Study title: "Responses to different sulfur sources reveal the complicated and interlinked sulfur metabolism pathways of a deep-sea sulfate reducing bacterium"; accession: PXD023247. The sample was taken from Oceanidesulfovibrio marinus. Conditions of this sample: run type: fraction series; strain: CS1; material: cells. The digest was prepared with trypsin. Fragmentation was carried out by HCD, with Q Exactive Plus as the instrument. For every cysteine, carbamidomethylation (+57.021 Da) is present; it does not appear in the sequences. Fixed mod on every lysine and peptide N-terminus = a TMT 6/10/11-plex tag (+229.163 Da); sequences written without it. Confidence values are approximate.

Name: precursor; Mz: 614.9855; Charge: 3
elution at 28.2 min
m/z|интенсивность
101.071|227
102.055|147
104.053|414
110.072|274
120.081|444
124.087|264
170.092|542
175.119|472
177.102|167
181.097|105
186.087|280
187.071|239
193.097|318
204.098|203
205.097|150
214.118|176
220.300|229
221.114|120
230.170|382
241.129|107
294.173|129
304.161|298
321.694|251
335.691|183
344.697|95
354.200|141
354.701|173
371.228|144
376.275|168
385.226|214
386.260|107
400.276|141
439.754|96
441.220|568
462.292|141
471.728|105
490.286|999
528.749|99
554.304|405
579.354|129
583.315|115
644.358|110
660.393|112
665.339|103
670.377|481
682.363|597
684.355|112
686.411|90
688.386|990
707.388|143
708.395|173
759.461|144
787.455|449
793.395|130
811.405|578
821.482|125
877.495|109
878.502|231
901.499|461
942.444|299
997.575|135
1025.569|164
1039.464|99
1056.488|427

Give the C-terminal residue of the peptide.
It is arginine (R).

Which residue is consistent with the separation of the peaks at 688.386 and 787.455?
For a gap of 99.069, the match is valine (V), with residue mass 99.068.

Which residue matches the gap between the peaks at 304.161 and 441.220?
The distance between the peaks is 137.059, which fits the residue mass of histidine (H), 137.059.

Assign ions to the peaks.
[(101.07, "immonium Q"), (102.06, "immonium E"), (104.05, "immonium M"), (110.07, "immonium H"), (175.12, "y1"), (214.12, "int. VN"), (221.11, "y3^2"), (230.17, "tag ion"), (304.16, "y2"), (441.22, "y3"), (462.29, "a2"), (471.73, "y7^2"), (490.29, "b2"), (528.75, "y8^2"), (554.30, "y4"), (660.39, "a4"), (665.34, "y5-NH3"), (670.38, "b4-H2O"), (682.36, "y5"), (688.39, "b4"), (759.46, "a5"), (787.46, "b5"), (793.40, "y6-H2O"), (811.41, "y6"), (901.50, "b6"), (942.44, "y7"), (1039.46, "y8-NH3"), (1056.49, "y8")]

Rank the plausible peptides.
1) PYPTVNMEQIHER (99%)

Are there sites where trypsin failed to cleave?
None.

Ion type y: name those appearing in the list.
y1, y2, y3, y4, y5, y6, y7 and y8.

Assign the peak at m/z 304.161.
m/z 304.161 = y2; the last 2 residues (ER), charge 1+.

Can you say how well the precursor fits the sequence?
Referenced to the computed m/z of 614.9838, the error is +2.7 ppm.